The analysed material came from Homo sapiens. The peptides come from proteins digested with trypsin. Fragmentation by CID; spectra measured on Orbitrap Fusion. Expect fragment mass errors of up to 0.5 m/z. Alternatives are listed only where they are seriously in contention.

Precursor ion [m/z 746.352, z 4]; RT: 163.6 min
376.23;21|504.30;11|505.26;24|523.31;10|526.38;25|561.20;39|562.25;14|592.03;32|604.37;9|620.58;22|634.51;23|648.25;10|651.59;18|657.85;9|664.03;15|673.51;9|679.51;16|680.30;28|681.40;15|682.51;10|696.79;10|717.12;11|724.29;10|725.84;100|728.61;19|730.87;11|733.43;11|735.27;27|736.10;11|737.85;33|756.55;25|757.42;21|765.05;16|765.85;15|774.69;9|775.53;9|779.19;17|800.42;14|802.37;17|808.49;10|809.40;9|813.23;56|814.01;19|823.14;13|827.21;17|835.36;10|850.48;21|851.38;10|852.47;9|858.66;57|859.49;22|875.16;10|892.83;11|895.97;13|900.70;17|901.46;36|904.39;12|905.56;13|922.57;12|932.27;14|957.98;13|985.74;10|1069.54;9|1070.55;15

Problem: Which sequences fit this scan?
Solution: (tmt)-LDLTYSFLGSQGIGQC(cam)YDSSPC(cam)ER [very strong, 99%]

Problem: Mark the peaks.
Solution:
561.20 y4
648.25 y5 +S
735.27 y6 +S
850.48 y7 +D
765.05 y13²⁺
835.36 b5
922.57 b6 +S
1069.54 b7 +F
592.03 b8²⁺ +L
813.23 b13²⁺
905.56 b15²⁺ +GQ
985.74 b16²⁺ +C(cam)
562.25 y4 iso1
736.10 y6 iso1
851.38 y7 iso1

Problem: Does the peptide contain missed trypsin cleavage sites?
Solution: No missed sites.

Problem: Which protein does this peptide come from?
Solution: Basement membrane-specific heparan sulfate proteoglycan core protein (HSPG2, P98160), residues 4087 to 4110.

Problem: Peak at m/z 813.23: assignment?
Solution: Peak m/z 813.23 -> b13²⁺: the first 13 residues (LDLTYSFLGSQGI), charge 2+.

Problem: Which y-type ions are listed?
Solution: y4, y5, y6, y7 and y13.